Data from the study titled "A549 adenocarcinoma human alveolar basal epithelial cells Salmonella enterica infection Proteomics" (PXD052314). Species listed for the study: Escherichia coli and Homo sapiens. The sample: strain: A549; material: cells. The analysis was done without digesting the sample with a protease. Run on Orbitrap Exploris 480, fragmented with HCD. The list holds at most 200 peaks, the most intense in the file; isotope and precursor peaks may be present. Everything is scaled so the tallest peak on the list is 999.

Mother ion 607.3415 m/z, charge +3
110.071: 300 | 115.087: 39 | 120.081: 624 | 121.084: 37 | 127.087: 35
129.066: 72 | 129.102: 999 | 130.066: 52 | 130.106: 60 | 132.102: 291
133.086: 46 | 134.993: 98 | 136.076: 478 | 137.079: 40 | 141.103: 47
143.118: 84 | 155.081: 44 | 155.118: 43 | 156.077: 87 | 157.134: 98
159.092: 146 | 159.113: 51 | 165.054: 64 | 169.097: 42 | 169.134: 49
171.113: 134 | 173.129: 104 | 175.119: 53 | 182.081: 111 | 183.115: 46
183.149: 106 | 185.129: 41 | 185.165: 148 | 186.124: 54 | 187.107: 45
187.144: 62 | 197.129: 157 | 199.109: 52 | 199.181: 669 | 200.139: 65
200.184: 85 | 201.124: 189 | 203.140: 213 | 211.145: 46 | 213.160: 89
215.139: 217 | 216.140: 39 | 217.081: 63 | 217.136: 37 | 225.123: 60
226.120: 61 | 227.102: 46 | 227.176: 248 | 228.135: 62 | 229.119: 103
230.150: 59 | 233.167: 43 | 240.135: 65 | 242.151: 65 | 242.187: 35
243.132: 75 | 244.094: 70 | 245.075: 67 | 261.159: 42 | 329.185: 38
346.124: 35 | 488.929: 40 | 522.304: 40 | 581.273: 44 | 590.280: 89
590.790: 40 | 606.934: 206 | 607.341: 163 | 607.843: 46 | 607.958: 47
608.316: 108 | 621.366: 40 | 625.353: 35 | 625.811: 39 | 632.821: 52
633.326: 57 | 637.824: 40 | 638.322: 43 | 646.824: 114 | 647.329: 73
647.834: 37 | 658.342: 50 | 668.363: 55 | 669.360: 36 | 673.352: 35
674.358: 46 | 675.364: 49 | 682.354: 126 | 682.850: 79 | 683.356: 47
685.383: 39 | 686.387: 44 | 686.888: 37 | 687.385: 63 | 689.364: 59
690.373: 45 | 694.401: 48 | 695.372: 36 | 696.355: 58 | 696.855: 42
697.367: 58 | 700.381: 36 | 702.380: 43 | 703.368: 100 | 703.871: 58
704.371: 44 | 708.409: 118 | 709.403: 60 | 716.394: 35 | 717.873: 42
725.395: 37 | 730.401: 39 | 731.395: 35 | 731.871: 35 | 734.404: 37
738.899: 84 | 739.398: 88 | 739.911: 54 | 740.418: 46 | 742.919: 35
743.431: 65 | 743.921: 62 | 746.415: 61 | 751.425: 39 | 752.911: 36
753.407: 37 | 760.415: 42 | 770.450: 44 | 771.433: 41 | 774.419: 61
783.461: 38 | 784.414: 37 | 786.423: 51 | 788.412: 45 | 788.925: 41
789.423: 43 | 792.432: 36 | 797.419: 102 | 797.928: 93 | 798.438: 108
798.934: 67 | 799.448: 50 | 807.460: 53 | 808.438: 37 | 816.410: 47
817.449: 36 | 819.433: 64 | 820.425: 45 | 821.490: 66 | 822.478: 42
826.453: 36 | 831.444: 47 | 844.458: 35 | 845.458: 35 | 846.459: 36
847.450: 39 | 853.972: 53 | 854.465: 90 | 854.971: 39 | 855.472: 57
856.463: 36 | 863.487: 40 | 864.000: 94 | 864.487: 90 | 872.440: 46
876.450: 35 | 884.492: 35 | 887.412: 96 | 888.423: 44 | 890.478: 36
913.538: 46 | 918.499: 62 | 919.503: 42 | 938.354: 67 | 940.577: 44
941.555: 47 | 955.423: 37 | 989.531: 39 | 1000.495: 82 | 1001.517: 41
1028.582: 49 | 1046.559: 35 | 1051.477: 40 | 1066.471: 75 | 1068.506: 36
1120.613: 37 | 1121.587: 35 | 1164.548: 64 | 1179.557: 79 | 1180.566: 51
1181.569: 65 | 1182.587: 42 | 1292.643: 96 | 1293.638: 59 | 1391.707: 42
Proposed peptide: ILDETKGDYEKILVAL (prob. 0.99)
Modifications: none
Molecular formula: C83H138N18O27
Matched intensity: 23%
Bonds covered: 9 of 15
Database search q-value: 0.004
Neutral mass: 1819.003 Da
Labelled peaks: 132.102 y_1, 136.076 imm(Y), 137.079 imm(Y) 13C, 185.129 y_2-H2O, 199.181 a_2, 200.184 a_2 13C, 203.140 y_2, 227.176 b_2, 346.124 internal DET, 607.341 prec+++, 637.824 b_11-H2O++, 638.322 b_11-H2O++ 13C, 646.824 b_11++, 647.329 b_11++ 13C, 647.834 b_11++ 13C2, 703.368 b_12++, 703.871 b_12++ 13C, 704.371 b_12++ 13C2, 731.395 y_13-NH3++, 739.398 b_7-H2O, 739.911 y_13++, 740.418 y_13++ 13C, 788.412 y_14-H2O++, 797.419 y_14++, 797.928 y_14++ 13C, 853.972 y_15++, 872.440 b_8, 1164.548 b_10, 1292.643 b_11, 1293.638 b_11 13C